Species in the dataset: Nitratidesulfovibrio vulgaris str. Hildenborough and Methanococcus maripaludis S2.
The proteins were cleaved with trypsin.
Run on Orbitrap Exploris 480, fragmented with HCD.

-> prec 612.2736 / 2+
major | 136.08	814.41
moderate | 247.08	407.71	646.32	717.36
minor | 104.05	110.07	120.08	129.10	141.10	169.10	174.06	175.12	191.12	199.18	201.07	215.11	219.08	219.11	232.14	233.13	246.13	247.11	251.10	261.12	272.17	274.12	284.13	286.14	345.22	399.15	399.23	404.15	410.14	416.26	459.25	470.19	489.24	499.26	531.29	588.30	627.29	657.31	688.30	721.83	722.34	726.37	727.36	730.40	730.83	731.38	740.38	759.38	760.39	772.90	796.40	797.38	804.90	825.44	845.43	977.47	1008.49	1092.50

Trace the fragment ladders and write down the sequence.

The neutral mass is 1222.533 Da for the 2+ precursor at m/z 612.2736.

We read the y series from the C-terminus, starting from water plus a proton (19.018):
y1 175.12: +156.10 = R
y2 232.14: +57.02 = G
y3 345.22: +113.08 = L/I
y4 416.26: +71.04 = A
y5 531.29: +115.03 = D
y6 646.32: +115.03 = D
y7 717.36: +71.04 = A
y8 814.41: +97.05 = P
y9 977.47: +163.06 = Y
y10 1092.50: +115.03 = D
The whole peptide (MH+) lies 131.04 above the last y ion, matching M

b series, read from the N-terminus, beginning at a proton (1.007):
b2 247.08: +246.07 = possibly D + M
b3 410.14: +163.06 = Y

Calculated mass 1222.529 Da; matched peptide MDYPADDAIGR. These steps cannot tell L from I.

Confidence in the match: secure, 99%
Peak annotations: y(1) at 175.12 | y(2) at 232.14 | y(3) at 345.22 | y(4) at 416.26 | y(5) at 531.29 | y(6) at 646.32 | y(7) at 717.36 | y(8) at 814.41 | y(8)^2+ at 407.71 | y(9) at 977.47 | y(9)^2+ at 489.24 | y(10) at 1092.50 | b(2) at 247.08 | b(3) at 410.14 | y(8)-18 at 796.40 | y(8)-17 at 797.38 | a(2) at 219.08 | int. PA-28 at 141.10 | int. PA at 169.10 | int. YP-28 at 233.13 | int. YP at 261.12 | int. PAD at 284.13 | int. PADDA at 470.19 | imm(M) at 104.05 | imm(Y) at 136.08